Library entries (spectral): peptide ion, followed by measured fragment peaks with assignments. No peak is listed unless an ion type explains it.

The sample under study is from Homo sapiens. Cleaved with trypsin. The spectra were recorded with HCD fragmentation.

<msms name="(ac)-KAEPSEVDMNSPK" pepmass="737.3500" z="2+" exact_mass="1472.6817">
<mass_to_charge>104.053 129.102 130.086 143.118 147.112 171.113 199.107 202.082 209.091 224.139 225.124 226.155 227.101 242.150 244.165 331.196 343.198 353.181 354.172 371.192 445.239 451.226 552.253 576.282 674.287 691.311 728.355 728.833 790.377 881.403 898.411 919.424 1006.444 1085.477 1103.502 1214.518 1215.530 1230.534 1232.540 1303.579</mass_to_charge>
<rel>4 41 4 13 10 24 4 3 3 8 2 7 3 14 35 8 3 21 9 49 4 3 4 16 3 15 10 27 14 3 8 3 12 8 100 4 4 3 23 22</rel>
<ann>"M immonium" "y(1)-H2O" "y(1)-NH3" "a(1)" "y(1)" "b(1)" "internal EP-CO" "internal NS" "internal EP-H2O" "b(2)-H2O" "b(2)-NH3" "y(2)-H2O" "internal EP" "b(2)" "y(2)" "y(3)" "a(3)" "b(3)-H2O" "b(3)-NH3" "b(3)" "y(4)" "b(4)-NH3" "y(10)^2" "y(5)" "y(6)-NH3" "y(6)" "parent-H2O^2" "parent-NH3^2" "y(7)" "b(8)-NH3" "b(8)" "y(8)" "y(9)" "y(10)-H2O" "y(10)" "y(11)-H2O" "y(11)-NH3" "b(11)" "y(11)" "y(12)"</ann>
</msms>
Reliability: 0.99